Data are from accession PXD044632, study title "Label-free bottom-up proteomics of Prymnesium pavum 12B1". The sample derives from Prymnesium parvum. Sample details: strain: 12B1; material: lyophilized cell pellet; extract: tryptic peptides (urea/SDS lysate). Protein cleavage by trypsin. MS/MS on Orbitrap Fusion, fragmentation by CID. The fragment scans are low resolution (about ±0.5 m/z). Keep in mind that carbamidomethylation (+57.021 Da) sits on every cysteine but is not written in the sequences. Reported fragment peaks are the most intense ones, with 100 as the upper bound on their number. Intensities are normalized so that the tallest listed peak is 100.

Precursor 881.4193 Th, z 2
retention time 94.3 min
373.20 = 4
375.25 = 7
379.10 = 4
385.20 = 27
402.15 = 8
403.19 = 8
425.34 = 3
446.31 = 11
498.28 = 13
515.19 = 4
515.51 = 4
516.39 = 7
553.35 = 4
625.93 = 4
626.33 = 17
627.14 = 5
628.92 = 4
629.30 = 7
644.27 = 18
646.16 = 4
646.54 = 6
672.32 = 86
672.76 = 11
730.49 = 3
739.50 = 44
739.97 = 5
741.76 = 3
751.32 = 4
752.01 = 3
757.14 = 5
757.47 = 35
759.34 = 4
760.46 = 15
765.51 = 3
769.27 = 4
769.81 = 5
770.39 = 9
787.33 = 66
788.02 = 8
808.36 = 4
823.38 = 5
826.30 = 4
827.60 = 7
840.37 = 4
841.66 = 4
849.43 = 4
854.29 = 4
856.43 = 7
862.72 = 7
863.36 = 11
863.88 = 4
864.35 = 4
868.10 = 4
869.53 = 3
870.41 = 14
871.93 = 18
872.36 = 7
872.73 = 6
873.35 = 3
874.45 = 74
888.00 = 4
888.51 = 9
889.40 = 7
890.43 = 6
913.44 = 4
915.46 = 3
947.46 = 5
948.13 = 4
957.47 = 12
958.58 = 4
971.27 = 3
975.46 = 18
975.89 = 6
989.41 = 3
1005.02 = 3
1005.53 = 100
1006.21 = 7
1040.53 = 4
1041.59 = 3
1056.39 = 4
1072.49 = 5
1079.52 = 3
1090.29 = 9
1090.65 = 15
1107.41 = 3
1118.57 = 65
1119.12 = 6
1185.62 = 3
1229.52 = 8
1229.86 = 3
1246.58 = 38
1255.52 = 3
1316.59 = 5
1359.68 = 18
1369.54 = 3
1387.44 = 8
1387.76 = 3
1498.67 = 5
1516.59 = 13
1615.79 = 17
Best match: EICLQLMSDPEAEVK
Reliability: 0.99
Other contenders: nothing close
Modifications: only the fixed ones; Calculated monoisotopic mass: 1760.8325 Da; Mass error: -4.8 ppm; Share of listed intensity explained: 69%; Cleavages seen: 12 of 14; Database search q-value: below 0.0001; Organism: Prymnesium parvum; Observed mass: 1760.824 Da
Peak assignments: b3-H2O = 385.20, y4 = 446.31, b4-H2O = 498.28, b4 = 516.39, b5-H2O = 626.33, b5-H2O 13C = 627.14, b5 = 644.27, y6 = 672.32, b6-H2O = 739.50, b6 = 757.47, y13(2+) = 760.46, y7-NH3 = 770.39, y7 = 787.33, y8-H2O = 856.43, b7-H2O = 870.41, y8 = 874.45, b7 = 888.51, b8-H2O = 957.47, b8 = 975.46, y9 = 1005.53, b9-H2O = 1072.49, b9 = 1090.65, y10 = 1118.57, y11-NH3 = 1229.52, y11 = 1246.58, b11 = 1316.59, y12 = 1359.68, b12-H2O = 1369.54, b12 = 1387.76, b13-H2O = 1498.67, b13 = 1516.59, b14 = 1615.79